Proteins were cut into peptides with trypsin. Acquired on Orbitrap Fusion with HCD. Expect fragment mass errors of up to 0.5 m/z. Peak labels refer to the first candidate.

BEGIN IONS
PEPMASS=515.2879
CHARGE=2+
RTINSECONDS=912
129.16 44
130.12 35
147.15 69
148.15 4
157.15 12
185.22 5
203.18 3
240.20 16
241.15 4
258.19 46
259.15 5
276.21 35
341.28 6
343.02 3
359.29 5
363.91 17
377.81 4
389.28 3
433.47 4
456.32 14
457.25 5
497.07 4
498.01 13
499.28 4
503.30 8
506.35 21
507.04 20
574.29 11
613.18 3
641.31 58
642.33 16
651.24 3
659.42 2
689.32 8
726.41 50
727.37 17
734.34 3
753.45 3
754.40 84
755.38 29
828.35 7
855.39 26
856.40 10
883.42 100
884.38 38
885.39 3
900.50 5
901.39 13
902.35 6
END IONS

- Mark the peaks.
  {"b9": 883.42, "b8": 754.40, "y1": 147.15, "b7": 641.31, "y2-H2O": 258.19, "y1-H2O": 129.16, "b9 isotope": 884.38, "y2": 276.21, "b8 isotope": 755.38, "prec-H2O++": 506.35, "prec-NH3++": 507.04, "b7 isotope": 642.33, "b4": 456.32, "a2": 157.15, "y6": 574.29, "y5": 503.30, "y7": 689.32, "y8-NH3": 828.35, "b3": 341.28, "b4 isotope": 457.25, "b2": 185.22, "a5": 499.28, "y3": 389.28}

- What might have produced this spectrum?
  ALRDAGGIEK (confident, 99%)

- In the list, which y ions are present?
  y1, y2, y3, y5, y6 and y7.

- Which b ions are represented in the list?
  b2, b3, b4, b7, b8 and b9.

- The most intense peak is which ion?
  m/z 883.42 is b9: the first 9 residues (ALRDAGGIE), charge 1+.

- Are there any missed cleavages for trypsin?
  1 left uncut: after R3.